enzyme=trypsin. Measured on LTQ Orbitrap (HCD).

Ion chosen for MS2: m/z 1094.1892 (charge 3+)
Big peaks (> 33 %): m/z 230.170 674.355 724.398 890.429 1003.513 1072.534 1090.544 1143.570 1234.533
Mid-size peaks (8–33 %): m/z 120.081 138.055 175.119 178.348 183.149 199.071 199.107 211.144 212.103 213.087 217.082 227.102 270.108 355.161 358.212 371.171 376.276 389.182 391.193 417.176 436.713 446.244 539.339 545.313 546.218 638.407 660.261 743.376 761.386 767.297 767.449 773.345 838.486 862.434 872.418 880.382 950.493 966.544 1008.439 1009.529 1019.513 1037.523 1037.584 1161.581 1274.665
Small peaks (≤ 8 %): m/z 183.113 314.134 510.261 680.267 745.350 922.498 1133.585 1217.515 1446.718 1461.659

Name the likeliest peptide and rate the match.
1. (tmt)-SEVESELSAIPDGFENIPEQLSC(cam)ESER | 0.90

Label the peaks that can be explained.
mz,ion
120.081,imm(F)
175.119,y1
183.149,internal IP-28
199.071,internal ES-18
199.107,internal PE-28
211.144,internal IP
213.087,internal PD
217.082,internal ES
227.102,internal PE
230.170,cleaved tag
270.108,internal PDG
355.161,internal PEQ
391.193,y3
417.176,internal PDGF
446.244,b2
545.313,b3
546.218,internal PDGFE
660.261,internal PDGFEN
674.355,b4
680.267,y5
743.376,b5-18
761.386,b5
767.297,y6
862.434,a6
872.418,b6-18
880.382,y7
890.429,b6
1003.513,b7
1008.439,y8
1072.534,b8-18
1090.544,b8
1133.585,a9
1143.570,b9-18
1161.581,b9
1217.515,y10-17
1234.533,y10
1274.665,b10
1461.659,y12

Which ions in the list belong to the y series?
y1, y3, y5, y6, y7, y8, y10 and y12.

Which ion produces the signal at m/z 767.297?
The peak at m/z 767.297 is assigned to y6, which represents the last 6 residues (SCESER), charge 1+.

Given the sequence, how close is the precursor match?
From the calculated m/z, 1094.1837, an error of +5.1 ppm follows.

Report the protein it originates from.
Flap endonuclease GEN homolog 1 (GEN1, Q17RS7, Homo sapiens), residues 612 to 638.